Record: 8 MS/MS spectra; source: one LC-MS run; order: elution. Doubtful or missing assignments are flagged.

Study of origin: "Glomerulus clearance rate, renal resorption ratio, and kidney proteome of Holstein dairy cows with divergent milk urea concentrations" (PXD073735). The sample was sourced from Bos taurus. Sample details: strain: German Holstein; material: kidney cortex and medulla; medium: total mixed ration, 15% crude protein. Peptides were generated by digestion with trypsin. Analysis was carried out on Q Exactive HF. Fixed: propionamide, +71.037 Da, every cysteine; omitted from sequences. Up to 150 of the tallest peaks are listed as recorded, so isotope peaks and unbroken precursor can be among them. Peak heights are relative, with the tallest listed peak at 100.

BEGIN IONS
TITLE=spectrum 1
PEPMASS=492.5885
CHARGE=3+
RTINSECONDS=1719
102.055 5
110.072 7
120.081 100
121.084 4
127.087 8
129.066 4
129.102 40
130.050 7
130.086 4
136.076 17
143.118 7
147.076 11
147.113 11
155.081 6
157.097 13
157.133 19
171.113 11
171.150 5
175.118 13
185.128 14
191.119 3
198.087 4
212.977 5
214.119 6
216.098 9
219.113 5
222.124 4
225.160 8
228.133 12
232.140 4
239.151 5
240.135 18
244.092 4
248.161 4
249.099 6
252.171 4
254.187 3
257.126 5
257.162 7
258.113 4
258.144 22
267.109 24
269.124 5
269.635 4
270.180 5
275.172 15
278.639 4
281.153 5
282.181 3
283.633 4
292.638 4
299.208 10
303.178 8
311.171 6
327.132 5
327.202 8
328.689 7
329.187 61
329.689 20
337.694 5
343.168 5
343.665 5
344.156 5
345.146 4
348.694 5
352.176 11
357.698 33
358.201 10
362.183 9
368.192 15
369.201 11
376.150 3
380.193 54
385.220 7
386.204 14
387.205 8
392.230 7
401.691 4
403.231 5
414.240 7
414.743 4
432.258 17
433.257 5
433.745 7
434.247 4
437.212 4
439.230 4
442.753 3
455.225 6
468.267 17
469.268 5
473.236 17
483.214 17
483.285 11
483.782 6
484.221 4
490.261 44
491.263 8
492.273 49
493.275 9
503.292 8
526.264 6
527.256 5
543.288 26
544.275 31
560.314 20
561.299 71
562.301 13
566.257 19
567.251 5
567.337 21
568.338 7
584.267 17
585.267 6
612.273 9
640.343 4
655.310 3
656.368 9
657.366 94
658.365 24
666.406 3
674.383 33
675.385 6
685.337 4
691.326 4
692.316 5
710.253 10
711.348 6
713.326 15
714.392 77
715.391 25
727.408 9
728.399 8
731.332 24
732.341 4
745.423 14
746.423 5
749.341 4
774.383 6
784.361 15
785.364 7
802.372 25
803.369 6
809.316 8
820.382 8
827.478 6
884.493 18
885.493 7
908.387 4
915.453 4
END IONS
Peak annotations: y1 +K (147.113); y2 +Q (275.172); y3 +Q (403.231); y4 +S (490.261); y5 +A (561.299); y5(2+) (281.153); y6 +L (674.383); y6(2+) (337.694); y7 +A (745.423); b2 +E[Dehydrated]K (240.135); b3 +Q (368.192); b5 +DT (584.267); b5(2+) (292.638); b6 +F (731.332); b7 +A (802.372); b7(2+) (401.691); b8 +L (915.453); y1-H2O (129.102); y1-NH3 (130.086); y2-H2O (257.162); y2-NH3 (258.144); y3-H2O (385.220); y3-NH3 (386.204); y4-NH3 (473.236); y5-H2O (543.288); y5-NH3 (544.275); y6-H2O (656.368); y6-H2O(2+) (328.689); y7-H2O (727.408); y7-NH3 (728.399); b2-H2O (222.124); b5-H2O (566.257); b5-H2O(2+) (283.633); b6-H2O (713.326); b7-H2O (784.361); a7 (774.383); internal AL-CO (157.133); internal AL (185.128); internal FA-CO (191.119); internal SQ-H2O (198.087); internal SQ (216.098); internal FA (219.113); internal QD (244.092); internal QQ (257.126); internal SQQ (344.156); imm(F) (120.081); imm(F) iso1 (121.084); y3-NH3 iso1 (387.205); y4 iso1 (491.263); y5 iso1 (562.301); b5 iso1 (585.267); y6 iso1 (675.385); b6 iso1 (732.341); y7 iso1 (746.423); b7-H2O iso1 (785.364); b7 iso1 (803.369)
Rank 1: E[Dehydrated]KQDTFALASQQK
Confidence: tentative
Not ruled out: EKQDT[Dehydrated]FALASQQK (doubtful); EKQD[Dehydrated]TFALASQQK (doubtful)
Positional isomers that this scan does not fully resolve.
Observed mass: 1474.744 Da

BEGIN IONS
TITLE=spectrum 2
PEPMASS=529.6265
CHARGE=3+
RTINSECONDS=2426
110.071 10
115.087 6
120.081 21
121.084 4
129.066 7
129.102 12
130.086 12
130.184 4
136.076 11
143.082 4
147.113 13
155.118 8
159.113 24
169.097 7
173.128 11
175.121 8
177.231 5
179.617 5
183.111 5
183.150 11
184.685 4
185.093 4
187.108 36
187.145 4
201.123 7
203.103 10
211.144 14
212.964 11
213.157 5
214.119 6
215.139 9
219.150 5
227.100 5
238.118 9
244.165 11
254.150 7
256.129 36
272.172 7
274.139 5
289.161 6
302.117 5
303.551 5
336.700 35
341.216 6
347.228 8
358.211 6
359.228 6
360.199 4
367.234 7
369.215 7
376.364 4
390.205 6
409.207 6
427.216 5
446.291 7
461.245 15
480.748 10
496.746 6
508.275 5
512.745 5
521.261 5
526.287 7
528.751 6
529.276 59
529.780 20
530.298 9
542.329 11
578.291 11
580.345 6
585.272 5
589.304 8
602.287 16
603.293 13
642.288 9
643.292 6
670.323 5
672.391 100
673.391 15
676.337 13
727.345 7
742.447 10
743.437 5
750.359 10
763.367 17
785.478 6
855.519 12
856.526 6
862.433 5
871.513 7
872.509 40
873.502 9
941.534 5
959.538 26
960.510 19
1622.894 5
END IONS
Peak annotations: y1 +K (147.113); y3(2+) +GL (159.113); y6 +HFA (672.391); y6(2+) (336.700); y7 +I (785.478); b9(2+) (526.287); y1-H2O (129.102); y1-NH3 (130.086); imm(H) (110.071); imm(F) (120.081); imm(F) iso1 (121.084); y6 iso1 (673.391)
Rank 1: KHSFMAVIHFAGLK picked at isotope +1
Confidence: tentative
Observed mass: 1585.858 Da (M+1 peak)

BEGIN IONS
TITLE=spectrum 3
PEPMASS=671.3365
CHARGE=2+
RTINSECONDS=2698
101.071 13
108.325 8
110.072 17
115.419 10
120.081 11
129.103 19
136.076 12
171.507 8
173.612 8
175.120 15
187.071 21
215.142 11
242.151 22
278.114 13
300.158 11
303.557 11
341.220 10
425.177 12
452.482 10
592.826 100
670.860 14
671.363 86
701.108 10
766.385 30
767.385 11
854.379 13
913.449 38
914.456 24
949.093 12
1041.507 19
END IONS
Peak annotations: y1 +R (175.120); y6 (766.385); y7 +F (913.449); y8 +Q (1041.507); b2 +GE (187.071); b3 +I (300.158); imm(Q) (101.071); imm(F) (120.081); imm(Y) (136.076); y6 iso1 (767.385); y7 iso1 (914.456)
Rank 1: GEIQFSNYQVR picked at isotope +1
Confidence: confident
Bonds covered: 5 of 10 | Observed mass: 1340.658 Da (M+1 peak)

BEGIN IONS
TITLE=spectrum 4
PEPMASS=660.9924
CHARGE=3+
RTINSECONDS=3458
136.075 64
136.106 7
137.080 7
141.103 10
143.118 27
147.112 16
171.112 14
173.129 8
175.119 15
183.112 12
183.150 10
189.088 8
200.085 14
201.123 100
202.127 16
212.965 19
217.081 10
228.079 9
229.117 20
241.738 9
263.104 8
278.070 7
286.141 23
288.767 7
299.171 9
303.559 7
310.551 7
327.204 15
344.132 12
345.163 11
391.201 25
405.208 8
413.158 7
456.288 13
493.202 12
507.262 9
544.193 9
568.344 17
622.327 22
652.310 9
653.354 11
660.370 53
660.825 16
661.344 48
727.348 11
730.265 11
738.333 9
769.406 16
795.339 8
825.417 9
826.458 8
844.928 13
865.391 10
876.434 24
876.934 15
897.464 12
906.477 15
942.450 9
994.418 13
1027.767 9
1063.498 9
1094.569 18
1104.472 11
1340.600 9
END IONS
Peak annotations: y1 +K (147.112); y3 +PM[Oxidation] (391.201); y8 (942.450); y11 +NFH (1340.600); y12(2+) +I (727.348); y15(2+) +GLQ (876.434); b2 +DI (229.117); b3 +G (286.141); y3-CH4SO (327.204); a2 (201.123); internal GLQ (299.171); a2 iso1 (202.127); y15(2+) iso1 (876.934)
Rank 1: DIGLQINFHGDELHPM[Oxidation]K picked at isotope +1
Confidence: leaning
Observed mass: 1979.955 Da (M+1 peak)

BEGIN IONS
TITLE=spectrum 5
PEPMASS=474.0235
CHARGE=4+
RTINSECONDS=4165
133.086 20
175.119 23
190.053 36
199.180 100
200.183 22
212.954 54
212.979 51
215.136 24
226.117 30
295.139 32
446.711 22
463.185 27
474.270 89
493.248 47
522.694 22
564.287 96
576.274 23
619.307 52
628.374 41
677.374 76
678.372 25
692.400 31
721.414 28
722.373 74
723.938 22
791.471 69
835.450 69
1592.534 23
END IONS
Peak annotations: y1 +R (175.119); y3 +W[Trp->Kynurenin]Q (493.248); y4 +A (564.287); y5 +L (677.374); b2 +TL (215.136); b6 (692.400); b7 +V (791.471); y5 iso1 (678.372)
Rank 1: TLLQHVVPQSLLAW[Trp->Kynurenin]QR
Confidence: tentative
Observed mass: 1892.065 Da

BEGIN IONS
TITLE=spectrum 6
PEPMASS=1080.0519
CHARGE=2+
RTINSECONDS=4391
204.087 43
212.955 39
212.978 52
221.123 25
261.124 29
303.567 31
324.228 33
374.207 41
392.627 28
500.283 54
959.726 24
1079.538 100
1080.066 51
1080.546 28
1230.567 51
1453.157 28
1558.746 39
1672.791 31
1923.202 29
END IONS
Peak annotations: y4 (500.283); y10 (1230.567); y13 +QSI (1558.746); b2 +YP (261.124); b3 +L (374.207); internal PLL (324.228)
Rank 1: YPLLLQSIEQNTEEPVER picked at isotope +1
Confidence: fairly confident
Bonds covered: 5 of 17 | Observed mass: 2158.089 Da (M+1 peak)

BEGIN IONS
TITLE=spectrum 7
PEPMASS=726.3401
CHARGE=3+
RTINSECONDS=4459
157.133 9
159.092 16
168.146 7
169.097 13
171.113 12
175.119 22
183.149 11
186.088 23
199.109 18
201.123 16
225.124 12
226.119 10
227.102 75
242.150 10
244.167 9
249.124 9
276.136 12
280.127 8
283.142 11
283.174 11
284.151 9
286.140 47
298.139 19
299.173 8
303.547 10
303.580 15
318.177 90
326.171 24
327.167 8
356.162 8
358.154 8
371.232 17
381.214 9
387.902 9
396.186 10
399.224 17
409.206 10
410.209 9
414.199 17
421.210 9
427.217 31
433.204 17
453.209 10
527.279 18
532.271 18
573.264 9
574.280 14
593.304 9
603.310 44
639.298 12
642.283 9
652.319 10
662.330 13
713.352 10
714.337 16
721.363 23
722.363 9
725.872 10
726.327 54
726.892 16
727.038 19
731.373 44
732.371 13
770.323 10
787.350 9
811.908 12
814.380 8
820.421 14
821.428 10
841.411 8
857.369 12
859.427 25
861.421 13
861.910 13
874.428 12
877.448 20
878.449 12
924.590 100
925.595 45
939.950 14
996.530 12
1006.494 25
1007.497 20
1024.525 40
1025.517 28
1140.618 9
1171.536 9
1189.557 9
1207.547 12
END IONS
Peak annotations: y1 +R (175.119); y2 +E[Methyl] (318.177); y3 +D (433.204); y4 +V (532.271); y5 +A (603.310); y6 +Q (731.373); y7 +Q (859.427); y8 +F (1006.494); y11(2+) +PAE (652.319); b2 +GQ (186.088); b3 +L (299.173); b7 (787.350); y6-H2O (713.352); y6-NH3 (714.337); y7-H2O (841.411); y7-H2O(2+) (421.210); y10-NH3 (1189.557); b5-NH3 (453.209); b7-NH3 (770.323); b8-NH3 (857.369); internal PAE-H2O (280.127); internal AVD (286.140); internal PAE (298.139); internal GNW (358.154); internal QAVD (414.199); internal PAEFQ (573.264); imm(W) (159.092); y6 iso1 (732.371); y8 iso1 (1007.497)
Rank 1: GQLGNWMSPAEFQQAVDE[Methyl]R
Confidence: fairly confident
Bonds covered: 12 of 18 | Observed mass: 2175.998 Da

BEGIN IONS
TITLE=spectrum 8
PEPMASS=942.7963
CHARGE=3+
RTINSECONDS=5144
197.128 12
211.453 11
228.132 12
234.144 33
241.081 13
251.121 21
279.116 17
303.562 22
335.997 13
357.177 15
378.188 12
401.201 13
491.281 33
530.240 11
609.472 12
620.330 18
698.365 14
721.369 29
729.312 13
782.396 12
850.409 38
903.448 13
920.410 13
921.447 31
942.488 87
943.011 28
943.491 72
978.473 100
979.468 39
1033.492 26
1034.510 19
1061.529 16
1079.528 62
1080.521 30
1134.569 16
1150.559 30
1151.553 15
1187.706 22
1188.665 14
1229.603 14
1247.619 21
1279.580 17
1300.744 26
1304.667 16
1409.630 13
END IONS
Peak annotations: y2 +SK (234.144); y5 +SGI (491.281); y6 +E (620.330); y7 +T (721.369); y8 +E (850.409); y9 +A (921.447); y10 +G (978.473); y11 +T (1079.528); y12 +A (1150.559); y13 +E (1279.580); b2 +FM (279.116); b3 +V (378.188); b8 (920.410); b9 +I (1033.492); b11 +LT (1247.619); b12 +G (1304.667); y9-H2O (903.448); y11-H2O (1061.529); b11-H2O (1229.603); a2 (251.121); internal VEQ (357.177); internal TGLE (401.201); y10 iso1 (979.468); y12 iso1 (1151.553)
Rank 1: FMVEQLDGILTGLEEATGAETESGISK picked at isotope +1
Confidence: confident
Bonds covered: 16 of 26 | Observed mass: 2825.367 Da (M+1 peak)